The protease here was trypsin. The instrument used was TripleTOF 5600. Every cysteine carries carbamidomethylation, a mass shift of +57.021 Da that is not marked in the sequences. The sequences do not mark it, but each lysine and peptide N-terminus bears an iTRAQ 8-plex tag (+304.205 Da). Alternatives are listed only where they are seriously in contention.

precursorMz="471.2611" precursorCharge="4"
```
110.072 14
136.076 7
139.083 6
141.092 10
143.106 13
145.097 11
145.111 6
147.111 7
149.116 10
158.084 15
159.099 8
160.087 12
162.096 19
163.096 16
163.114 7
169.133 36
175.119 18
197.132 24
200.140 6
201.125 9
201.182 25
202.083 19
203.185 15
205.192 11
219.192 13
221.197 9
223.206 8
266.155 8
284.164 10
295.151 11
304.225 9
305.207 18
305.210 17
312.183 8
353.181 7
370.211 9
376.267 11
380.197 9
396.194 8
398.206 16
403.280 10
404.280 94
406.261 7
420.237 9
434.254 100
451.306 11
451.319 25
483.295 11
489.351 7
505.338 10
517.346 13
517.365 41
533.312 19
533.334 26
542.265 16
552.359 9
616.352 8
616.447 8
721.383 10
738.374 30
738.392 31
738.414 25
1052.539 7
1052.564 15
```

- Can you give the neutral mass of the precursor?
  1881.015 Da [(m/z − 1.00728) × 4].

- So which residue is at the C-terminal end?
  Arginine, i.e. R.

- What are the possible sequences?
  1) EVTPVSNIPVETHR [0.99]

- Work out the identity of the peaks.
  110.07 imm H, 175.12 y(1), 295.15 y(2)-NH3, 305.21 cleaved tag, 312.18 y(2), 396.19 y(3)-NH3, 398.21 int(PVSN), 406.26 a(1), 434.25 b(1), 505.34 a(2), 533.33 b(2), 542.27 y(4), 616.35 b(3)-H2O, 738.39 y(6), 1052.54 y(9)

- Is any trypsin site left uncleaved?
  Count: 0.

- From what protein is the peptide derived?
  ATPase 13A1 (ATP13A1, A0ABI8AR78), residues 556 to 569.

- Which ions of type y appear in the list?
  y1, y2, y4, y6 and y9.